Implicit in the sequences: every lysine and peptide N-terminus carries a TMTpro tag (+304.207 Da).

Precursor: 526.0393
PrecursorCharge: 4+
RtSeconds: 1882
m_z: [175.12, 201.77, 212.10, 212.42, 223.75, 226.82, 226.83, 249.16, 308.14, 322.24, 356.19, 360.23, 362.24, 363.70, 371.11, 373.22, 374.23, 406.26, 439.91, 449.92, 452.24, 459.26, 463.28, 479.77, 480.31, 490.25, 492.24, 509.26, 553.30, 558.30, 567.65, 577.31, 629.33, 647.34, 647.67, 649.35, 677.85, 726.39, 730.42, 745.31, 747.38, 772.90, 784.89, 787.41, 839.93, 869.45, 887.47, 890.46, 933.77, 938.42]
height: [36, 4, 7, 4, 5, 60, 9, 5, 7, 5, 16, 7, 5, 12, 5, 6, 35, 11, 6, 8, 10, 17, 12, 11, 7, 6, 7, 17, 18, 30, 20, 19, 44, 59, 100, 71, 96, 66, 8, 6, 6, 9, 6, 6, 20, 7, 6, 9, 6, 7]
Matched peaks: 175.12 = y_1, 212.10 = internal-PGG, 356.19 = y_3-NH3, 363.70 = y_8++, 373.22 = y_3, 374.23 = b_4++, 406.26 = b_1, 452.24 = y_14+++, 459.26 = b_10+++, 463.28 = b_2, 479.77 = b_7++, 490.25 = y_10-NH3++, 553.30 = b_8++, 558.30 = y_6, 629.33 = y_7, 677.85 = y_14++, 726.39 = y_8, 730.42 = b_4-NH3, 747.38 = y_15-NH3++, 839.93 = y_17-NH3++
Peptide: TGQRPGGFNRPAGGAPTR
Conf.: 99%
Molecular formula: C83[13C]7H146N30[15N]2O26 | Monoisotopic mass: 2100.1262 Da | Bonds covered: 10 of 17 | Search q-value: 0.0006 | Observed mass: 2100.128 Da | Peptide ends: one end was not made by the enzyme | Order not fixed by the main ion series: Q3-R4, P5-G7, N9-R10, G13-A15, P16-T17

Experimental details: Digestion was done with trypsin. Spectra from Orbitrap Fusion Lumos.